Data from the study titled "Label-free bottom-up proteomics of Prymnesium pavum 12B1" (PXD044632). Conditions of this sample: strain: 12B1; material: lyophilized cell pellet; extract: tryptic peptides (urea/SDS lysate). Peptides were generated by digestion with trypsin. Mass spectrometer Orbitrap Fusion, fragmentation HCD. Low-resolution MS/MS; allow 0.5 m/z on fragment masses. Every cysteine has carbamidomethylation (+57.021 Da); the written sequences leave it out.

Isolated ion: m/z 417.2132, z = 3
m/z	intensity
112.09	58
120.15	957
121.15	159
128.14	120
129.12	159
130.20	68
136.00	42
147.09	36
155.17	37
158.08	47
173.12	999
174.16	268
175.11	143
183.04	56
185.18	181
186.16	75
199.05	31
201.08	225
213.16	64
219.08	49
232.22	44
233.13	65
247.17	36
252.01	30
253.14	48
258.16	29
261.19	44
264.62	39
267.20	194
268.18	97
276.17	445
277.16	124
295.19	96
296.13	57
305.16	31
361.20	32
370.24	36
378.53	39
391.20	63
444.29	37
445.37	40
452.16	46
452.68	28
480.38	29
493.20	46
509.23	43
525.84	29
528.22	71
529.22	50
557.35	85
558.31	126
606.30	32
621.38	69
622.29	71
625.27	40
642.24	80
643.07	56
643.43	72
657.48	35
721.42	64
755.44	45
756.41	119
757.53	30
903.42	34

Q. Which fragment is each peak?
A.
175.11: y1 +R
276.17: y2 +T
391.20: y3 +D
528.22: y4 +H
642.24: y5 +N
755.44: y6 +L
201.08: b2 +TV
158.08: y1-NH3
258.16: y2-H2O
183.04: b2-H2O
173.12: a2
120.15: immonium F

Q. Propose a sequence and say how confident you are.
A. TVFFLNHDTR, 0.99